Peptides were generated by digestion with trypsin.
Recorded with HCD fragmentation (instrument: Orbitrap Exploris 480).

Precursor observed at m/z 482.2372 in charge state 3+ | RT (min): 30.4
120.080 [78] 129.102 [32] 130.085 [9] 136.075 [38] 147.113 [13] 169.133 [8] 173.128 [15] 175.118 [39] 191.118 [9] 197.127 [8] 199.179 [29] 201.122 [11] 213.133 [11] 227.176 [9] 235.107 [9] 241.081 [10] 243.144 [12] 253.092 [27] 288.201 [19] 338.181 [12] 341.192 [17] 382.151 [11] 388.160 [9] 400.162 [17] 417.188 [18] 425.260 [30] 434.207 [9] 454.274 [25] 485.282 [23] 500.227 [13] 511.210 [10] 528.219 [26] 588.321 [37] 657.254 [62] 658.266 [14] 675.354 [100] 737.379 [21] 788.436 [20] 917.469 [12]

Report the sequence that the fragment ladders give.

Taking the precursor at m/z 482.2372 with its charge of 3+, we get a neutral mass of 1443.690 Da.

Stepping through the y ions from the C-terminus, beginning from water plus a proton (19.018):
y1 175.118: +156.100 = R
y2 288.201: +113.083 = L/I
y3 425.260: +137.059 = H
y4 588.321: +163.061 = Y
y5 675.354: +87.033 = S
y6 788.436: +113.082 = L/I
Subtracting the last y ion from MH+: 656.26 = residues not identified by this step

The b ions, taken from the N-terminus, build up from a proton (1.007):
b2 253.092: +252.085 = a mass that would fit D + H
b3 400.162: +147.070 = F
b4 528.219: +128.057 = Q
b5 657.254: +129.035 = E

The steps fix <gap 252.085>FQELSYHLR, where a mass stands for residues that they leave open. Each L may be isoleucine.

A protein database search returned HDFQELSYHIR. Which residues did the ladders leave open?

- HD: calculated 252.086, observed 252.085
Peptide mass: 1443.690 Da (calculated).

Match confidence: 0.99
Ion assignments:
| m/z | ion |
|---|---|
| 175.118 | y1 |
| 288.201 | y2 |
| 425.260 | y3 |
| 213.133 | y3(2+) |
| 588.321 | y4 |
| 675.354 | y5 |
| 338.181 | y5(2+) |
| 788.436 | y6 |
| 253.092 | b2 |
| 400.162 | b3 |
| 528.219 | b4 |
| 657.254 | b5 |
| 382.151 | b3-H2O |
| 173.128 | internal LS-CO |
| 201.122 | internal LS |
| 388.160 | internal SYH |
| 120.080 | immonium F |
| 136.075 | immonium Y |